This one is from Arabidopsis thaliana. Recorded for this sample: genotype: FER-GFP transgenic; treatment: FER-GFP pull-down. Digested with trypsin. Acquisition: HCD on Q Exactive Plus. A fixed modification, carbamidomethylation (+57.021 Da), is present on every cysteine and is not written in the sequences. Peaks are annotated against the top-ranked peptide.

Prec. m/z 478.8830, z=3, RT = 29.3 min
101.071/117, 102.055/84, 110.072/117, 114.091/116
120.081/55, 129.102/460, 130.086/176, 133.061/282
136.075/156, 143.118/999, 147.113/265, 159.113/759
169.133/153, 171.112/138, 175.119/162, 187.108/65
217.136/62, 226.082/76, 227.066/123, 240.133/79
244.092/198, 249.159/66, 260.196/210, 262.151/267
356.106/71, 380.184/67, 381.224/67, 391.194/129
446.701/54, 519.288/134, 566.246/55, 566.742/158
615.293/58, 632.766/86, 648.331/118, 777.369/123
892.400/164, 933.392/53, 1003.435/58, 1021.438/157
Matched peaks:
  175.119 y1 +R
  262.151 y2 +S
  391.194 y3 +E
  519.288 y4 +K
  648.331 y5 +E
  777.369 y6 +E
  892.400 y7 +D
  446.701 y7(2+)
  1021.438 y8 +E
  632.766 y10(2+) +DQ
  171.112 b2 +GI
  380.184 y6-H2O(2+)
  1003.435 y8-H2O
  566.246 y9-H2O(2+)
  566.742 y9-NH3(2+)
  143.118 a2
  244.092 internal DQ
  101.071 immonium Q
  102.055 immonium E
Best candidate: GIDQEDEEKESR
Assignment confidence: 99%
Modifications: none | Elemental formula: C56H91N17O27 | Calculated mass: 1433.6270 Da | Share of listed intensity explained: 49% | Backbone bonds with an ion: 9 of 11 | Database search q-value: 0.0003 | Precursor neutral mass: 1433.627 Da | Residues the ladder does not order: G1-I2, D3-Q4